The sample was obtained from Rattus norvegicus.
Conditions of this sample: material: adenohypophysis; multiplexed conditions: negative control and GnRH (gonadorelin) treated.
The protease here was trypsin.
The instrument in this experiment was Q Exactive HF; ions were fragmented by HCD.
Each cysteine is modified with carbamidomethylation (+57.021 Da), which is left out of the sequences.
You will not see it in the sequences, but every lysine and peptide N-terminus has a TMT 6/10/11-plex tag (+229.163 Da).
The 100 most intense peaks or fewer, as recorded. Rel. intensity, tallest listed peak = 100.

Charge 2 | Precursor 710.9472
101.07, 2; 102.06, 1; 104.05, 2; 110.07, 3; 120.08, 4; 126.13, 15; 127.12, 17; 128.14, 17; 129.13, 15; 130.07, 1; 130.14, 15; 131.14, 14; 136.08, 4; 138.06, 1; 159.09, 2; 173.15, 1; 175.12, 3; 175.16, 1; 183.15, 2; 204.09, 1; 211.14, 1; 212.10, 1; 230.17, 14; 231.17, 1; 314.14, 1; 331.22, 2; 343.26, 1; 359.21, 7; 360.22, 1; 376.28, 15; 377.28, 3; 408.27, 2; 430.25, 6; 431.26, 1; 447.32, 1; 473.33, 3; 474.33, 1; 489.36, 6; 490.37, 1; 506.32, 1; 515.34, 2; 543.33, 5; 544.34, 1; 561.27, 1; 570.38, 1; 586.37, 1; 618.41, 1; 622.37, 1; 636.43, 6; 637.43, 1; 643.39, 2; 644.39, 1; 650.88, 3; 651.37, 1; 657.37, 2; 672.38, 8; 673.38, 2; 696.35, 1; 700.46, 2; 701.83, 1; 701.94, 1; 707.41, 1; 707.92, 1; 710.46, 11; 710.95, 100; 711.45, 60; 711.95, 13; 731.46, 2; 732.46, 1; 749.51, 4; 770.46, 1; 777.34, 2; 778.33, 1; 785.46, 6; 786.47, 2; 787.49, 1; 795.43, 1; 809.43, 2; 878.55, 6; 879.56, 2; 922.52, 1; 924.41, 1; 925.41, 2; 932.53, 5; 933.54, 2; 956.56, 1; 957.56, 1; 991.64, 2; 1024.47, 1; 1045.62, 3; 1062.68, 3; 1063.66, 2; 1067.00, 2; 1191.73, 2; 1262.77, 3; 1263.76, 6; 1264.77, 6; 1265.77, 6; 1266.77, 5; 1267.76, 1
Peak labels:
376.28  y1 +K
489.36  y2 +L
636.43  y3 +F
749.51  y4 +I
878.55  y5 +E
991.64  y6 +I
1062.68  y7 +A
359.21  b1 +E
430.25  b2 +A
543.33  b3 +I
672.38  b4 +E
785.46  b5 +I
932.53  b6 +F
1045.62  b7 +L
331.22  a1
515.34  a3
701.94  p-H2O^2+
710.95  p^2+
102.06  imm(E)
120.08  imm(F)
230.17  whole tag
126.13  reporter ion
127.12  reporter ion
128.14  reporter ion
129.13  reporter ion
130.14  reporter ion
131.14  reporter ion
231.17  whole tag M+1
360.22  b1 M+1
377.28  y1 M+1
490.37  y2 M+1
544.34  b3 M+1
637.43  y3 M+1
673.38  b4 M+1
711.45  p^2+ M+1
711.95  p^2+ M+2
786.47  b5 M+1
879.56  y5 M+1
933.54  b6 M+1
Peptide call: EAIEIFLK, very strong, 99%
Precursor mass error: +3.9 ppm; Matched intensity: 76%; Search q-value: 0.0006; Protein: Guanylate-binding protein 2 (Gbp2, Q63663); Organism: Rattus norvegicus; Observed mass: 1419.880 Da; Order taken from the database: none